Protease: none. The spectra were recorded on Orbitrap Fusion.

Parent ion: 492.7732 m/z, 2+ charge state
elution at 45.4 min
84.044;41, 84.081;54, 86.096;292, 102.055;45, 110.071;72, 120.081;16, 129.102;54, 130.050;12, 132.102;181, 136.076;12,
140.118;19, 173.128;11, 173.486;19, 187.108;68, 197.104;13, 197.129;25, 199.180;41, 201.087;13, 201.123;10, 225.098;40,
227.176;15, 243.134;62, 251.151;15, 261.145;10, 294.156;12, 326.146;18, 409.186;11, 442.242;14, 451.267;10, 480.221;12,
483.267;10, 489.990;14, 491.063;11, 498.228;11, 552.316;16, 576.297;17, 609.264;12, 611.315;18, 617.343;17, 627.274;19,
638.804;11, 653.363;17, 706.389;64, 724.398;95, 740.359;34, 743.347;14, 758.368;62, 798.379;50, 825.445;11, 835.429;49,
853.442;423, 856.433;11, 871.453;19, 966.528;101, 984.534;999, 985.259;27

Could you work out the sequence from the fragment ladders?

The precursor's neutral mass is 983.532 Da, given m/z 492.7732 and charge 2+.

y ladder, read from the C-terminal end, beginning with water plus a proton (19.018):
y1 132.102: +113.084 = L/I
y2 261.145: +129.043 = E
y ion 758.368: +497.223 = a stretch that the mass alone does not identify
y ion 871.453: +113.085 = L/I
Subtract the last y ion from the whole peptide (MH+): 113.09 = L/I

With a proton (1.007) as the starting point, the b ladder from the N-terminus reads:
b2 227.176: +226.169 = possibly L/I + L/I
b4 451.267: +224.091 = maybe H + S; order not shown
b5 552.316: +101.049 = T
b6 653.363: +101.047 = T
b7 724.398: +71.035 = A
b8 853.442: +129.044 = E
Between the last b ion and the whole peptide (MH+ - H2O): 113.09 = L/I

That gives LL(224.091 Da)TTAEL; these steps do not settle the rest. Any L could be I.

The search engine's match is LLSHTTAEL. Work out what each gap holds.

Gap 224.091 -> SH (224.091)
Total: 983.529 Da calculated, 983.532 Da from the precursor.

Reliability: 0.99
Ions assigned:
132.102	y1
261.145	y2
758.368	y7
871.453	y8
227.176	b2
451.267	b4
552.316	b5
653.363	b6
724.398	b7
853.442	b8
243.134	y2-H2O
740.359	y7-H2O
706.389	b7-H2O
835.429	b8-H2O
199.180	a2
825.445	a8
984.534	prec
173.128	internal-LS-CO
197.104	internal-SH-CO
201.087	internal-AE
201.123	internal-LS
225.098	internal-SH
326.146	internal-SHT
84.044	Imm-E-H2O
86.096	Imm-L/I
102.055	Imm-E
110.071	Imm-H